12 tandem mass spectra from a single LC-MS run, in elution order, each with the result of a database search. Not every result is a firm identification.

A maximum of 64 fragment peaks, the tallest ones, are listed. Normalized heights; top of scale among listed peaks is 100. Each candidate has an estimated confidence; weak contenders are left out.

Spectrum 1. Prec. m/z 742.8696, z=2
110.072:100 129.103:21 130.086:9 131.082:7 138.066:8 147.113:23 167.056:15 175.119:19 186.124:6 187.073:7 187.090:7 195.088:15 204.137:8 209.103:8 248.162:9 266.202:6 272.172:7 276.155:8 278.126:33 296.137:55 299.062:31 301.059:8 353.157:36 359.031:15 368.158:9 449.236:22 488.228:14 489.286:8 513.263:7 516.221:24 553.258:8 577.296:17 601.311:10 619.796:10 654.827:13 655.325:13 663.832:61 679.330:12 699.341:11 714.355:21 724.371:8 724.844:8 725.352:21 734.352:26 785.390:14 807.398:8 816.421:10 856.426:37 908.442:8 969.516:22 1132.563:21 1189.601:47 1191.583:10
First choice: SAHGYIAAHQSNTK
Probability: 99%
Mods: none; Backbone bonds with an ion: 12 of 13; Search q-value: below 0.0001; Protein's organism: Mus musculus
Fragment ions: 147.113 y1, 248.162 y2, 449.236 y4, 577.296 y5, 714.355 y6, 785.390 y7, 856.426 y8, 969.516 y9, 1132.563 y10, 1189.601 y11, 663.832 y12 2+, 699.341 y13 2+, 296.137 b3, 353.157 b4, 516.221 b5, 908.442 b9, 129.103 y1-H2O, 130.086 y1-NH3, 654.827 y12-H2O 2+, 655.325 y12-NH3 2+, 278.126 b3-H2O, 553.258 b11-H2O 2+, 131.082 a2, 488.228 a5, 734.352 precursor-NH3 2+, 195.088 HG internal, 209.103 AH internal, 110.072 H immonium

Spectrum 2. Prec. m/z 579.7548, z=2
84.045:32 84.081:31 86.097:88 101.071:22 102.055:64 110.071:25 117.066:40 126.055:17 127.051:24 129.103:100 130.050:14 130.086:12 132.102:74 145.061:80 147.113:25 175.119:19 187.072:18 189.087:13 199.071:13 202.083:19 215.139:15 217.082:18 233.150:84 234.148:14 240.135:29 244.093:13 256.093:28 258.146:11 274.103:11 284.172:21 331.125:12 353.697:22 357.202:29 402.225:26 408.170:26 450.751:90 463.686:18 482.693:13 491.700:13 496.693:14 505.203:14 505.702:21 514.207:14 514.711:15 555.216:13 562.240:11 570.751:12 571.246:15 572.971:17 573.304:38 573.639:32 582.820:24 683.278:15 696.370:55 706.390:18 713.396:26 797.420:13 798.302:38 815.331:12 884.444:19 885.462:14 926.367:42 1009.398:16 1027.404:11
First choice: SGGESHQDQTL
Probability: 99%
Mods: none; Backbone bonds with an ion: 8 of 10; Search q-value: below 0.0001; Protein's organism: Mus musculus
Fragment ions: 132.102 y1, 233.150 y2, 145.061 b2, 202.083 b3, 331.125 b4, 555.216 b6, 683.278 b7, 798.302 b8, 926.367 b9, 463.686 b9 2+, 1027.404 b10, 514.207 b10 2+, 215.139 y2-H2O, 127.051 b2-H2O, 1009.398 b10-H2O, 505.203 b10-H2O 2+, 117.066 a2, 570.751 precursor-H2O 2+, 571.246 precursor-NH3 2+, 244.093 GGE internal, 256.093 GES-H2O internal, 274.103 GES internal, 84.045 E-H2O immonium, 86.097 L/I immonium, 101.071 Q immonium, 102.055 E immonium, 110.071 H immonium, 514.711 b10 2+ isotope

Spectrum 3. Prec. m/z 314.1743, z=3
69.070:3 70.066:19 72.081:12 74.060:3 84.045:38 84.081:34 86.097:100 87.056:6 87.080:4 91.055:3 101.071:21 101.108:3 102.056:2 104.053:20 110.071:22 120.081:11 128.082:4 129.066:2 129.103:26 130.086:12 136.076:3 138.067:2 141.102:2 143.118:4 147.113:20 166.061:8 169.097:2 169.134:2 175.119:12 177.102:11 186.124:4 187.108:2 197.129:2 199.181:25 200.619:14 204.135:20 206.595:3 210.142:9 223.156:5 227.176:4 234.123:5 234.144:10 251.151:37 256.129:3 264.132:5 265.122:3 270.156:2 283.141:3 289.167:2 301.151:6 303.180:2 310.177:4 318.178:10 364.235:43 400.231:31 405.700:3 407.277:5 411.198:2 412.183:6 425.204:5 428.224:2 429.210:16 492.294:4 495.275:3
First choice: IHLMQNGK
Probability: 99%
Mods: none; Backbone bonds with an ion: 6 of 7; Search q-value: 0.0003
Fragment ions: 147.113 y1, 74.060 y1 2+, 204.135 y2, 318.178 y3, 251.151 b2, 364.235 b3, 495.275 b4, 129.103 y1-H2O, 130.086 y1-NH3, 186.124 y2-H2O, 187.108 y2-NH3, 301.151 y3-NH3, 428.224 y4-H2O, 429.210 y4-NH3, 405.700 y7-NH3 2+, 223.156 a2, 84.045 Q-NH3 immonium, 84.081 K-NH3 immonium, 86.097 L/I immonium, 87.056 N immonium, 101.071 Q immonium, 101.108 K immonium, 104.053 M immonium, 110.071 H immonium

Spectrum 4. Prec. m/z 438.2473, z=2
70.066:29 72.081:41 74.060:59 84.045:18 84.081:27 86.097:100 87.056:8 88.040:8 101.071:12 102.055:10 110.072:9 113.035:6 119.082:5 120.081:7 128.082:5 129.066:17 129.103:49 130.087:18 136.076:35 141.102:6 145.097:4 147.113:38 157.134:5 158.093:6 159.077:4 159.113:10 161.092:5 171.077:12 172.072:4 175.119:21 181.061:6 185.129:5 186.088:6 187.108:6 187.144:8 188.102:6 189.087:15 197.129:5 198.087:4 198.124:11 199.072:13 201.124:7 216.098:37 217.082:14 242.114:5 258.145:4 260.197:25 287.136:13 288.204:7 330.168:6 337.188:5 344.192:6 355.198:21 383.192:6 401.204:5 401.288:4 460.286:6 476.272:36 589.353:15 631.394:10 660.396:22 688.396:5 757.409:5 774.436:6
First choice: TNAISEIK
Probability: 99%
Mods: none; Backbone bonds with an ion: 6 of 7; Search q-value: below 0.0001; Protein's organism: Mus musculus
Fragment ions: 147.113 y1, 260.197 y2, 476.272 y4, 589.353 y5, 660.396 y6, 774.436 y7, 216.098 b2, 287.136 b3, 129.103 y1-H2O, 130.087 y1-NH3, 757.409 y7-NH3, 198.087 b2-H2O, 199.072 b2-NH3, 383.192 b4-NH3, 74.060 a1, 188.102 a2, 157.134 AI-CO internal, 158.093 NA-CO internal, 185.129 AI internal, 186.088 NA internal, 189.087 SE-CO internal, 201.124 IS internal, 217.082 SE internal, 330.168 ISE internal, 401.204 AISE internal, 84.045 E-H2O immonium, 84.081 K-NH3 immonium, 86.097 L/I immonium, 87.056 N immonium, 102.055 E immonium

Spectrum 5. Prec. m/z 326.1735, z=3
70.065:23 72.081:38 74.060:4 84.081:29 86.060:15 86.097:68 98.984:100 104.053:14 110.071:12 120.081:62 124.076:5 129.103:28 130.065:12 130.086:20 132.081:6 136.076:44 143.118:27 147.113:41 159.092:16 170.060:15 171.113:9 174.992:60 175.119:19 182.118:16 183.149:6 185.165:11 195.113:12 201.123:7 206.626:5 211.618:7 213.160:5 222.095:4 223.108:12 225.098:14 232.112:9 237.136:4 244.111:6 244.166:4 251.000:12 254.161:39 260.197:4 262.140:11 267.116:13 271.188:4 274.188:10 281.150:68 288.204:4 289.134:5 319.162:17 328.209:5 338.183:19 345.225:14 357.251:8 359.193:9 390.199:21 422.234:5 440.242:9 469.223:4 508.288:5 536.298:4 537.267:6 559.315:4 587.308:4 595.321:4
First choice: RPWFAGDK
Probability: 99%
Mods: none; Backbone bonds with an ion: 6 of 7; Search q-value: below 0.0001
Fragment ions: 147.113 y1, 74.060 y1 2+, 262.140 y2, 319.162 y3, 390.199 y4, 537.267 y5, 254.161 b2, 440.242 b3, 587.308 b4, 129.103 y1-H2O, 130.086 y1-NH3, 237.136 b2-NH3, 422.234 b3-H2O, 211.618 b3-H2O 2+, 559.315 a4, 70.065 P immonium, 84.081 K-NH3 immonium, 120.081 F immonium, 159.092 W immonium

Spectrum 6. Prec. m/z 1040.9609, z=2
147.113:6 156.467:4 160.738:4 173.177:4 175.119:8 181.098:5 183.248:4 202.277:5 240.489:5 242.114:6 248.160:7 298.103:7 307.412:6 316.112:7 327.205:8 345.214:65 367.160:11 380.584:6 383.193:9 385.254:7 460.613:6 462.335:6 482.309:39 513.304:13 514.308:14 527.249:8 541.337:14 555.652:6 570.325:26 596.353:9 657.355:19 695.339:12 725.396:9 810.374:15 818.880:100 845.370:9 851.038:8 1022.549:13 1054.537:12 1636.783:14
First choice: EGEEPGPDSENSQENPPLR
Probability: 90%
Mods: none; Backbone bonds with an ion: 8 of 18; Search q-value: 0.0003; Protein's organism: Mus musculus
Fragment ions: 175.119 y1, 385.254 y3, 482.309 y4, 596.353 y5, 725.396 y6, 1054.537 y9, 1636.783 y15, 818.880 y15 2+, 316.112 b3, 810.374 y15-NH3 2+, 298.103 b3-H2O, 367.160 PGPD internal

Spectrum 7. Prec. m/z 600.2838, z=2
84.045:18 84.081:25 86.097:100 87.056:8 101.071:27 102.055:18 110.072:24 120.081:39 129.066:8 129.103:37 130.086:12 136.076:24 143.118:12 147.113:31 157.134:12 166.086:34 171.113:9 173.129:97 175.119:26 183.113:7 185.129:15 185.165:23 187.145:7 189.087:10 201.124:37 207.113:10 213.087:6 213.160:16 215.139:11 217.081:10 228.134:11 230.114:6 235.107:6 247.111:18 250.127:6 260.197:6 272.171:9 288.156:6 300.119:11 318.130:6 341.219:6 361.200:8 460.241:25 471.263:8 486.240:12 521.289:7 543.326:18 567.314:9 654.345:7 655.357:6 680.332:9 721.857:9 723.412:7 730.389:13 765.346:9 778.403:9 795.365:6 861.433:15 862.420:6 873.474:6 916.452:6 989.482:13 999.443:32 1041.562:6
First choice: TVSFSSMPSEK
Probability: 99%
Mods: none; Backbone bonds with an ion: 5 of 10; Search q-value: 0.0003; Protein's organism: Mus musculus
Fragment ions: 147.113 y1, 460.241 y4, 765.346 y7, 999.443 y9, 201.124 b2, 288.156 b3, 129.103 y1-H2O, 130.086 y1-NH3, 183.113 b2-H2O, 173.129 a2, 84.045 E-H2O immonium, 84.081 K-NH3 immonium, 102.055 E immonium, 120.081 F immonium

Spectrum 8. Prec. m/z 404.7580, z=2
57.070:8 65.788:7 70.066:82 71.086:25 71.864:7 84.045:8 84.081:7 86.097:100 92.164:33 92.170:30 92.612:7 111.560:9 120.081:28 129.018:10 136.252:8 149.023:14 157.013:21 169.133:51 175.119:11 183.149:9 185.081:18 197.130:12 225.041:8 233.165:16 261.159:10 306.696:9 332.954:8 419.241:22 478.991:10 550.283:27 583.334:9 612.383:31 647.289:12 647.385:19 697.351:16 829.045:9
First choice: VPVLQPR
Probability: 50%
Fragment ions: 175.119 y1, 612.383 y5, 306.696 y5 2+, 197.130 b2, 169.133 a2, 70.066 P immonium, 84.045 Q-NH3 immonium, 86.097 L/I immonium

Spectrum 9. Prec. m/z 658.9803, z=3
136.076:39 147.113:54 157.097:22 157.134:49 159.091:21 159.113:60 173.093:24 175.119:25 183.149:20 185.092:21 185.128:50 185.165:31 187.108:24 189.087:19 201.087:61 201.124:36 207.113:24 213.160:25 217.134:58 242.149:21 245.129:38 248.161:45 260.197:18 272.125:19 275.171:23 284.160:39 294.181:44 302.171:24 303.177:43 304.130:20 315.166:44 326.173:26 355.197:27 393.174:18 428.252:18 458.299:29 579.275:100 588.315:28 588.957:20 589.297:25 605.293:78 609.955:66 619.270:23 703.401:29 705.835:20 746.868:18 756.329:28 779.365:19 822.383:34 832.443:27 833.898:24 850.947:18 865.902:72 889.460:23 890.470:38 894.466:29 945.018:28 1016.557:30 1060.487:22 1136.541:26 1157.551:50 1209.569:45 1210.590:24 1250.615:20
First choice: FPSSFAEPLDKGEM[Oxidation]EFK
Probability: 90%
Mods: oxidation on M14; Backbone bonds with an ion: 7 of 16; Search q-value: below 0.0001; Protein's organism: Mus musculus
Fragment ions: 147.113 y1, 294.181 y2, 756.329 y6, 1209.569 y10, 605.293 y10 2+, 822.383 y14 2+, 865.902 y15 2+, 609.955 y16 3+, 245.129 b2, 833.898 y15-CH4SO 2+, 217.134 a2, 272.125 PSS internal, 315.166 KGE internal, 326.173 PLD internal, 393.174 SSFA internal, 619.270 PSSFAE internal

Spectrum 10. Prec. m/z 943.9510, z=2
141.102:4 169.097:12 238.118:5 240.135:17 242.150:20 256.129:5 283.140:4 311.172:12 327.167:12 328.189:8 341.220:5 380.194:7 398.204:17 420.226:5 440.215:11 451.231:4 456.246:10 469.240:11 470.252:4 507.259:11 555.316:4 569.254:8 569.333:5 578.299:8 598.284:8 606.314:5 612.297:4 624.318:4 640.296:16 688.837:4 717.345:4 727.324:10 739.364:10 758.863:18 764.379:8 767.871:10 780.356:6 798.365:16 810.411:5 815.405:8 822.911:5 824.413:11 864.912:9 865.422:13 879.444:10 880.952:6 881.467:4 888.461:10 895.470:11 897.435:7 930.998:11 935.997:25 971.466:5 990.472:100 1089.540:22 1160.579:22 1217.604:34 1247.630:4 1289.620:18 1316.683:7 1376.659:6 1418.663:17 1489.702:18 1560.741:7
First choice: ASPAAAEEAVPEWASC[Carbamidomethyl]LK
Probability: 99%
Mods: carbamidomethylation on C16; Backbone bonds with an ion: 13 of 17; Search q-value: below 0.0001; Protein's organism: Mus musculus
Fragment ions: 420.226 y3, 507.259 y4, 578.299 y5, 764.379 y6, 990.472 y8, 1089.540 y9, 1160.579 y10, 1289.620 y11, 1418.663 y12, 1489.702 y13, 1560.741 y14, 864.912 y16 2+, 256.129 b3, 327.167 b4, 398.204 b5, 469.240 b6, 598.284 b7, 727.324 b8, 798.365 b9, 897.435 b10, 238.118 b3-H2O, 380.194 b5-H2O, 451.231 b6-H2O, 780.356 b9-H2O, 141.102 PA-CO internal, 169.097 PA internal, 240.135 PAA internal, 311.172 PAAA internal, 440.215 PAAAE internal, 569.254 PAAAEE internal

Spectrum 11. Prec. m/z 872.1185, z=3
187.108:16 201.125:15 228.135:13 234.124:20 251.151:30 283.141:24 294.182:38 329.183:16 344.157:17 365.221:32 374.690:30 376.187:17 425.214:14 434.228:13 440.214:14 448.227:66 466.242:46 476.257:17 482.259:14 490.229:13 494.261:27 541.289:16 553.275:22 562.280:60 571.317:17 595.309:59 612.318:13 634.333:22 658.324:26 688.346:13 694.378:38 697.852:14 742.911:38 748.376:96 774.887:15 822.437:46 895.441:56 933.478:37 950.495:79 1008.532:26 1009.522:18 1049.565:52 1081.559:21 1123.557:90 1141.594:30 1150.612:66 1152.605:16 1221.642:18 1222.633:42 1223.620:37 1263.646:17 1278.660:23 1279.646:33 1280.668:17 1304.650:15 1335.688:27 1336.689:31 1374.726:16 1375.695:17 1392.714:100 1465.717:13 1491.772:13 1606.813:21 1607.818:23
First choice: LHGGTPANFLDVGGGATVQQVTEAFK
Probability: 99%
Mods: none; Backbone bonds with an ion: 20 of 25; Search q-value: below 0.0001; Protein's organism: Mus musculus
Fragment ions: 294.182 y2, 365.221 y3, 494.261 y4, 595.309 y5, 694.378 y6, 822.437 y7, 950.495 y8, 1049.565 y9, 1150.612 y10, 1221.642 y11, 1278.660 y12, 1335.688 y13, 1392.714 y14, 1491.772 y15, 1606.813 y16, 251.151 b2, 466.242 b5, 634.333 b7, 748.376 b8, 374.690 b8 2+, 895.441 b9, 448.227 b9 2+, 1008.532 b10, 1123.557 b11, 562.280 b11 2+, 1222.633 b12, 1279.646 b13, 476.257 y4-H2O, 933.478 y8-NH3, 553.275 b11-H2O 2+, 688.346 b15-H2O 2+, 201.125 TV internal, 228.135 VQ internal, 283.141 PAN internal, 329.183 TVQ internal, 376.187 FLD internal, 490.229 NFLD internal, 658.324 PANFLD internal, 1336.689 y13 isotope, 1607.818 y16 isotope

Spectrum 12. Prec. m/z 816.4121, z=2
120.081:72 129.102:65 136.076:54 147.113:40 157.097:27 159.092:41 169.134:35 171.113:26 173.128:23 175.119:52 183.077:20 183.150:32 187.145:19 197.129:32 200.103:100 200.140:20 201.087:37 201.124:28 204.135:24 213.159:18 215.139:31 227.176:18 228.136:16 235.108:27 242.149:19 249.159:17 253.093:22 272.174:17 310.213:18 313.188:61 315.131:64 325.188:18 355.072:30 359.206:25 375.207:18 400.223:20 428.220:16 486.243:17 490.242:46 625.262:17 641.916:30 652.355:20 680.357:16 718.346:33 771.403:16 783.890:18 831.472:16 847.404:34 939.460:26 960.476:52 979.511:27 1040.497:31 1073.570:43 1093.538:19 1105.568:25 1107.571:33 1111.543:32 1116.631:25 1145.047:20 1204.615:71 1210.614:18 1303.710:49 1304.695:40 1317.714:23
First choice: AENIMLLELDMPSR
Probability: 99%
Mods: none; Backbone bonds with an ion: 10 of 13; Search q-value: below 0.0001; Protein's organism: Mus musculus
Fragment ions: 175.119 y1, 359.206 y3, 490.242 y4, 718.346 y6, 847.404 y7, 960.476 y8, 1073.570 y9, 1204.615 y10, 1317.714 y11, 201.087 b2, 315.131 b3, 428.220 b4, 183.077 b2-H2O, 400.223 a4

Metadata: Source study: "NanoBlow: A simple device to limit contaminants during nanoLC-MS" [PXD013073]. Origin (species): Mus musculus. Protease: trypsin. MS/MS on Q Exactive, fragmentation by HCD.